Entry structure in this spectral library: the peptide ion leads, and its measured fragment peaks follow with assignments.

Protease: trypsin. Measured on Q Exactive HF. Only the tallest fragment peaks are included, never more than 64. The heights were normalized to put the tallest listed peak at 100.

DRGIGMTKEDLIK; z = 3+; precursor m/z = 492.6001
[102.0552,34] "immonium E"
[104.0531,6] "immonium M"
[110.0715,23]
[120.0808,38]
[129.0654,4]
[129.1024,100] "y1-18"
[130.0865,44] "y1-17"
[136.0755,23]
[143.1176,14]
[147.0760,6]
[147.1126,73] "y1"
[157.0973,5]
[173.1284,19]
[175.0710,7]
[175.1190,25]
[185.0906,5]
[185.1646,18]
[189.0872,5]
[199.1800,11]
[201.1233,20]
[204.1337,11]
[207.1122,6]
[217.0805,11]
[218.1497,6]
[219.1499,5]
[245.0760,6]
[260.1961,6] "y2"
[299.2063,7]
[302.5748,5]
[354.1726,6]
[370.2477,5]
[373.2756,5] "y3"
[403.7226,17]
[404.2314,5]
[420.1473,5]
[447.1836,6]
[480.2437,13]
[483.7177,7]
[486.5995,12] "prec-18^3"
[486.9255,4] "prec-17^3"
[494.7495,6] "b9^2"
[499.2596,18] "b5"
[523.2933,5]
[541.3056,12]
[552.2635,19] "b10^2"
[587.2939,5]
[593.3260,16]
[594.8022,14]
[602.3112,5]
[608.8044,20] "b11^2"
[609.2979,11]
[617.3436,11] "y5"
[622.3571,10]
[630.3041,12] "b6"
[637.8275,9]
[651.3447,6]
[670.3500,5]
[681.3418,20]
[709.3818,14]
[731.3481,12] "b7"
[745.4404,4] "y6"
[748.3715,6]
[806.4442,20]
[807.4367,4]
Chance of being right: 99%

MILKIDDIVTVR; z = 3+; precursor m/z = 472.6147
[104.0531,38] "immonium M"
[110.0713,3]
[115.0862,4]
[120.0811,40]
[129.1023,100]
[129.1127,6] "immonium R"
[130.0657,5]
[130.0862,4]
[136.0757,13]
[147.1124,11]
[158.0919,5] "y1-17"
[159.0774,3]
[159.0915,10]
[169.1333,6]
[170.1177,10]
[171.1479,5]
[172.1159,28]
[173.1285,14] "int(VT-28)"
[175.1190,42] "y1"
[183.1484,5]
[185.1275,5]
[185.1642,9] "int(IV-28)"
[187.1436,3]
[199.1801,24] "int(IL-28)"
[201.1230,26] "int(VT)"
[213.1593,6] "int(IV)"
[217.1369,81] "a2"
[227.1744,10] "int(IL)"
[237.6549,4] "y4^2"
[242.1861,20] "int(LK)"
[245.1318,19] "b2"
[254.1476,3]
[257.1602,5] "y2-17"
[260.1965,3]
[274.1872,14] "y2"
[288.1567,4]
[331.2065,5]
[341.1804,4]
[355.2699,4] "int(ILK)"
[358.2090,6] "b3"
[375.2347,78] "y3"
[375.9781,4]
[457.2745,4] "y4-17"
[474.3036,81] "y4"
[521.2967,3] "b9^2"
[529.8125,32] "y9^2"
[532.3258,3]
[585.3211,21]
[586.3497,14] "y10^2"
[587.3889,18] "y5"
[643.3920,4]
[646.3820,3]
[698.4077,5]
[699.3774,6]
[702.4100,10] "y6"
[718.3833,5]
[731.4092,3]
[817.4386,24] "y7"
[829.4502,30] "b7"
[830.4268,14]
[832.4149,3]
[930.5268,40] "y8"
[942.5373,6] "b8"
[1058.6127,5] "y9"
Chance of being right: 99%

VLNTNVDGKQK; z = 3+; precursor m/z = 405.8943
[84.0812,23] "immonium K-17"
[86.0970,100] "immonium L/I"
[87.0558,13] "immonium N"
[88.0397,6] "immonium D"
[101.0711,5] "immonium Q"
[102.0556,3]
[110.0715,7]
[120.0810,19]
[129.1024,45] "y1-18"
[130.0862,15] "y1-17"
[136.0758,19]
[143.0816,6]
[147.1130,28] "y1"
[149.0233,6]
[171.0764,14]
[171.1493,6]
[175.1189,17]
[185.1650,75] "a2"
[186.1243,3] "int(GK)"
[188.1027,20] "int(NT-28)"
[189.0875,4]
[198.0874,5] "int(NT-18)"
[211.1088,5]
[213.1596,17] "b2"
[215.0808,5]
[216.0976,35] "int(NT)"
[217.0826,4]
[219.1501,6]
[228.1340,17] "int(LN)"
[230.1134,5]
[230.6466,4] "y4^2"
[240.1329,3]
[244.1634,4]
[257.1605,5] "y2-18"
[258.1442,5] "y2-17"
[275.1712,6] "y2"
[301.1498,4] "int(DGK)"
[330.1420,5] "int(NTN)"
[335.1486,7]
[341.2191,7]
[385.6945,3]
[429.2099,5] "int(NTNV)"
[445.2401,14] "y8^2"
[460.2871,22] "y4"
[484.7433,4]
[493.2606,7] "y9-18^2"
[493.7484,14] "y9-17^2"
[502.2617,24] "y9^2"
[541.2864,4]
[550.2932,5] "y10-17^2"
[558.8059,13] "y10^2"
[564.2213,12]
[575.3140,34] "y5"
[584.2479,5]
[585.3002,4]
[594.3256,6]
[674.3815,19] "y6"
[771.3948,4] "y7-17"
[788.4277,25] "y7"
[889.4681,13] "y8"
Chance of being right: 99%